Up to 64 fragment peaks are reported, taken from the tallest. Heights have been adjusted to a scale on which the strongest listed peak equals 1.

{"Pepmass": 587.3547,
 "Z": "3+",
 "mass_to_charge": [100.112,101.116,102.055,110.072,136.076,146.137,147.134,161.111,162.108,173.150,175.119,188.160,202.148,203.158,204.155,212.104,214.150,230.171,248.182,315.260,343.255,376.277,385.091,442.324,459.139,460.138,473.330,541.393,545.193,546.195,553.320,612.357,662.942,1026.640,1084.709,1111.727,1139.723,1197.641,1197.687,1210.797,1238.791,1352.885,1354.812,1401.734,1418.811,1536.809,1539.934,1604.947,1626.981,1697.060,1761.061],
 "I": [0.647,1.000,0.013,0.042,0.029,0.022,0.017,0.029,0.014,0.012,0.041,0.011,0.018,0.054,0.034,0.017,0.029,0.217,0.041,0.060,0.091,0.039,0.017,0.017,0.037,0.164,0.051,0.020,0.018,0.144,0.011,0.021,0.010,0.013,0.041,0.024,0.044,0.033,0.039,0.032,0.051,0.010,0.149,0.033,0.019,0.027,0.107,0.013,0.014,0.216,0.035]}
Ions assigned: 175.12 (y1) | 343.26 (b1) | 612.36 (b4) | 1026.64 (b6) | 1139.72 (b7) | 1238.79 (b8) | 1084.71 (y8-CH4SO) | 315.26 (a1) | 1111.73 (a7) | 1210.80 (a8) | 230.17 (cleaved tag)
Likeliest peptide: (tmt)-LPGDK(tmt)GLVLM(ox)SR, probability 0.90
Chemical formula: C72[13C]8H140N18[15N]2O21S; Precursor error: -0.5 ppm; Matched intensity: 16%; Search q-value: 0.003; Protein: Calnexin (CANX, P27824); Order taken from the database: P2-D4, K5-G6, L9-S11

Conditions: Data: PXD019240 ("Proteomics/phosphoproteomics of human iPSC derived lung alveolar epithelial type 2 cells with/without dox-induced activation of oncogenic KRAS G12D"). Source species: Homo sapiens. Recorded for this sample: strain: iPSC line with NKX2-1 GFP and SFTPC tdTomato reporters; material: iPSC-derived alveolar epithelial type 2 cells; genotype: doxycycline-inducible KRAS G12D in AAVS1; extract: whole proteome; tmt mix: doxycycline vs vehicle. Protease: trypsin. Measurements were performed with Q Exactive HF-X as the instrument. Fragments with a clear isotope pattern were recalculated as singly charged ions.